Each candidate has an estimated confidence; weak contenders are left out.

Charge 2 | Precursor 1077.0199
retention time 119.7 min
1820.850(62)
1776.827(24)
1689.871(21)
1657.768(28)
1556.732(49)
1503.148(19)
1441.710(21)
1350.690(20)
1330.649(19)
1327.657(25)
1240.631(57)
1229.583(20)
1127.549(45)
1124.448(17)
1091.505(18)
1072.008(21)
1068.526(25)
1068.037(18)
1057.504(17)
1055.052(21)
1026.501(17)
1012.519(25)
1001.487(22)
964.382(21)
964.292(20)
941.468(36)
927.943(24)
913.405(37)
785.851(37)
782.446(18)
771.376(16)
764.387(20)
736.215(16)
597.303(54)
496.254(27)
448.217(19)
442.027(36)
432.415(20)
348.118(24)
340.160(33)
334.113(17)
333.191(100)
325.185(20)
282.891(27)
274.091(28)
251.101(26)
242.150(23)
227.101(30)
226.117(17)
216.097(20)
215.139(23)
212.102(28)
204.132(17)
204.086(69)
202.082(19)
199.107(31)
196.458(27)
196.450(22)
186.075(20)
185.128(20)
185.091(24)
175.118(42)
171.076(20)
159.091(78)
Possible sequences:
1. ALDEAGREVWLSNDTYWK	99%
PTMs: none
Precursor mass error: +1.3 ppm
Matched intensity: 35%
Bond coverage: 9 of 17
Source protein: Oxysterol-binding protein (LOC115575913, A0A671TXE6)
Observed mass: 2152.025 Da
Interpreted peaks: 333.19 -> y2 +WK, 496.25 -> y3 +Y, 597.30 -> y4 +T, 913.41 -> y7 +SND, 185.13 -> b2 +AL, 941.47 -> b9, 1127.55 -> b10 +W, 1240.63 -> b11 +L, 1327.66 -> b12 +S, 1441.71 -> b13 +N, 1556.73 -> b14 +D, 1657.77 -> b15 +T, 1820.85 -> b16 +Y, 159.09 -> immonium W

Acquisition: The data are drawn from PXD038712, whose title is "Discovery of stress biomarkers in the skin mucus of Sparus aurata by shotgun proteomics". Sample from Sparus aurata. The sample: material: skin mucus; treatment: hypoxia. Digestion protease: trypsin. What were the spectra measured on? Q Exactive.